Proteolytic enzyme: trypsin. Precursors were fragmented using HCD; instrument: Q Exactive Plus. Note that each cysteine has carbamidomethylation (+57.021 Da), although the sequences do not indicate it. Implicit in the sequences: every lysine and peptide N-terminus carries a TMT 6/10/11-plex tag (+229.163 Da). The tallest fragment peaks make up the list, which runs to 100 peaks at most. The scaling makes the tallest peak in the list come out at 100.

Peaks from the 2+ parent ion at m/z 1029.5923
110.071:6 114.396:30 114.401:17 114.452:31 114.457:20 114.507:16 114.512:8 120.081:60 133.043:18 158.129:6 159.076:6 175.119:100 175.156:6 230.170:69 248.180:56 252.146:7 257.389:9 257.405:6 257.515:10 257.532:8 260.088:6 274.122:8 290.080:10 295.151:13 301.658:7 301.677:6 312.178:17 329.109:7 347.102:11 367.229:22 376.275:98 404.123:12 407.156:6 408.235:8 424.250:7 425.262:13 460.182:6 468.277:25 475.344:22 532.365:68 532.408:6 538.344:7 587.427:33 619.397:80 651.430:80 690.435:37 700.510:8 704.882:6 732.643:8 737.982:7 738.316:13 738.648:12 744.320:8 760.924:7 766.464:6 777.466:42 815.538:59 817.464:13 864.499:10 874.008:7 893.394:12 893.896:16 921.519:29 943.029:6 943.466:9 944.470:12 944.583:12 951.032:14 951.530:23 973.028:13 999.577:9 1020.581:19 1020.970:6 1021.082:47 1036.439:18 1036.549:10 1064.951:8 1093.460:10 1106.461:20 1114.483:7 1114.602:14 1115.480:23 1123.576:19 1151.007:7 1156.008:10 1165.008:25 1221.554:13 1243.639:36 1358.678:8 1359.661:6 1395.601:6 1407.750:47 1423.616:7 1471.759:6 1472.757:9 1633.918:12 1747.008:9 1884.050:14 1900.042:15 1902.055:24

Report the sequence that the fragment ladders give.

The precursor has m/z 1029.5923 and charge 2+, which gives a neutral mass of 2057.170 Da.

y ladder, starting at 19.018 for water plus a proton, read from the C-terminus:
y1 175.119: +156.101 = R
y2 312.178: +137.059 = H
y3 425.262: +113.084 = L/I
y4 538.344: +113.082 = L/I
y5 651.430: +113.086 = L/I
y6 766.464: +115.034 = D
y8 951.530: +185.066 = a gap consistent with A + N, or G + Q
y9 1114.602: +163.072 = Y
y10 1243.639: +129.037 = E
y11 1358.678: +115.039 = D
y12 1471.759: +113.081 = L/I
From: last y ion; to: whole peptide (MH+); difference: 586.42 = K(+229.16) with the terminal +229.16

b ions read from the N-terminal end; the starting point is a proton (1.007):
b1 587.427: +586.420 = K(+229.16) with the terminal +229.16
b2 700.510: +113.083 = L/I
b3 815.538: +115.028 = D
b4 944.583: +129.045 = E
b 1407.750: +463.167 = a stretch of undetermined residues
b 1633.918: +226.168 = a mass that would fit L/I + L/I
b 1747.008: +113.090 = L/I
b 1884.050: +137.042 = H
The last b ion falls 156.12 short of MH+ minus water, which corresponds to R

That gives KLDEY[185.066]DLLLHR; these steps do not settle the rest. L = Leu or Ile.

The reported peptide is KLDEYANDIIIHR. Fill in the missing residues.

185.066 = AN (calculated 185.080)
Calculated mass 2057.168 Da; observed 2057.170 Da.

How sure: 99%
Interpreted peaks:
| m/z | ion |
|---|---|
| 175.119 | y1 |
| 312.178 | y2 |
| 425.262 | y3 |
| 538.344 | y4 |
| 651.430 | y5 |
| 766.464 | y6 |
| 951.530 | y8 |
| 1114.602 | y9 |
| 1243.639 | y10 |
| 1358.678 | y11 |
| 1471.759 | y12 |
| 587.427 | b1 |
| 700.510 | b2 |
| 815.538 | b3 |
| 944.583 | b4 |
| 1407.750 | b8 |
| 760.924 | b9++ |
| 1633.918 | b10 |
| 817.464 | b10++ |
| 1747.008 | b11 |
| 874.008 | b11++ |
| 1884.050 | b12 |
| 295.151 | y2-NH3 |
| 408.235 | y3-NH3 |
| 1020.581 | parent-H2O++ |
| 1021.082 | parent-NH3++ |
| 110.071 | Imm-H |
| 230.170 | whole tag |
| 1472.757 | y12 isotope |